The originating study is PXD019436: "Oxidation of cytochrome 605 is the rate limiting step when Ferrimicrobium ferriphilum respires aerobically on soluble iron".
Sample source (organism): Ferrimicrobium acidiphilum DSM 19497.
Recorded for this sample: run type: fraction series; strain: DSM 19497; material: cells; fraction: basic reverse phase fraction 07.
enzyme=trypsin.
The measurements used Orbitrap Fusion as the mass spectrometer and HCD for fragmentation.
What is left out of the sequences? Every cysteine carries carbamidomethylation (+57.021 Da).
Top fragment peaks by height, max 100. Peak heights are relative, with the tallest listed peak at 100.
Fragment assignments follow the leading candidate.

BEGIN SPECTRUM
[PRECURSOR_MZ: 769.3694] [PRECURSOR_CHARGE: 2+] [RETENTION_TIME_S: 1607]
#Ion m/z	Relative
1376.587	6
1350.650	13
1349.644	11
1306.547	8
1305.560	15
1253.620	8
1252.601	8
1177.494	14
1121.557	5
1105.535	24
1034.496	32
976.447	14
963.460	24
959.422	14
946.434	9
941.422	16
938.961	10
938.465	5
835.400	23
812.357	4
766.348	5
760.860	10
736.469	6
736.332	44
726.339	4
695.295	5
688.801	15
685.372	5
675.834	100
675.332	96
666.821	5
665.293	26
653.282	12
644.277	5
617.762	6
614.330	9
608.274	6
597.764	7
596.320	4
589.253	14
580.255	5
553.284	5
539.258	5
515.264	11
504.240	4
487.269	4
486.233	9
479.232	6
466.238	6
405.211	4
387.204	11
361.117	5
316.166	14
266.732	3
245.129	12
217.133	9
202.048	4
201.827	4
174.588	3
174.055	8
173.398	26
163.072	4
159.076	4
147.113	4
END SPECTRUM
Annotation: {"147.113": "y1", "479.232": "y4", "608.274": "y5", "665.293": "y6", "736.332": "y7", "835.400": "y8", "963.460": "y9", "1034.496": "y10", "1105.535": "y11", "1252.601": "y12", "1349.644": "y13", "675.332": "y13 2+", "946.434": "y9-NH3", "666.821": "y13-NH3 2+", "486.233": "b5-H2O", "760.860": "precursor-NH3 2+", "217.133": "internal PF-CO", "245.129": "internal PF", "316.166": "internal PFA", "387.204": "internal PFAA", "515.264": "internal PFAAQ", "614.330": "internal PFAAQV", "675.834": "y13 2+ 13C", "1350.650": "y13 13C"}
Leading candidate: STPFAAQVAGETCAK (99%)
Mods: only the fixed ones
Theoretical neutral mass: 1536.7242 Da
Precursor mass error: +0.0 ppm
Share of listed intensity explained: 63%
Bonds covered: 11 of 14
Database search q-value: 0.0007
Protein match: Small ribosomal subunit protein uS11 (rpsK, A0A0D8FX66)
Protein's organism: Ferrimicrobium acidiphilum